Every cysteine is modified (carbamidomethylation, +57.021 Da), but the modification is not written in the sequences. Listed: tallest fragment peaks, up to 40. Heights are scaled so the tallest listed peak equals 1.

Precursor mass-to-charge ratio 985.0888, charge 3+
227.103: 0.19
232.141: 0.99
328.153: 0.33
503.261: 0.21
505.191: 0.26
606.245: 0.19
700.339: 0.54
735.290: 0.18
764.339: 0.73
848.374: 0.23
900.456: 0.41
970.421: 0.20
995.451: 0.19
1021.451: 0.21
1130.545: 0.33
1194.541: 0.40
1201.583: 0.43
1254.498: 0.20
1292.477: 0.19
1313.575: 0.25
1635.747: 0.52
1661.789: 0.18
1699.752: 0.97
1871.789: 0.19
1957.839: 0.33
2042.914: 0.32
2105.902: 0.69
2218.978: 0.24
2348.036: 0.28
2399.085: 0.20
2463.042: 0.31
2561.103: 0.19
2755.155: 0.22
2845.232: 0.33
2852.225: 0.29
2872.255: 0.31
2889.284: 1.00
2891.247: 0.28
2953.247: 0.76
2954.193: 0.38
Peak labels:
internal PE: 227.103
y_2: 232.141
b_3: 328.153
y_5: 503.261
b_5: 606.245
y_8-CH4SO: 700.339
b_6: 735.290
y_8: 764.339
b_7: 848.374
y_10-CH4SO: 900.456
b_8: 995.451
y_12-CH4SO: 1130.545
y_12: 1194.541
y_13-CH4SO: 1201.583
b_11: 1292.477
y_24²⁺: 1313.575
y_16: 1661.789
y_18: 1871.789
y_20: 2105.902
y_21: 2218.978
y_22: 2348.036
y_23: 2463.042
y_25: 2755.155
y_26: 2852.225
Best match: TPEYDELFSGDPIWATESIGGM[Oxidation]GVDGR and a calcium ion in place of two protons (+37.947 Da), position not fixed by the fragments
Reliability: 90%
Next best: none
Observed mass: 2952.245 Da

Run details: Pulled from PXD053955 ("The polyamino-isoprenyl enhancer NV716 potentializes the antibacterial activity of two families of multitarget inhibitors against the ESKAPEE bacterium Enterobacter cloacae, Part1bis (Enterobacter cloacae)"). Sample from Enterobacter cloacae. Experimental condition: strain: ATCC 23355; material: cell lysate; extract: streptavidin enrichment of click-labelled proteins. The protease here was trypsin. These spectra were measured on Q Exactive Plus. Fragment peaks have been charge-reduced to 1+ wherever their charge could be determined.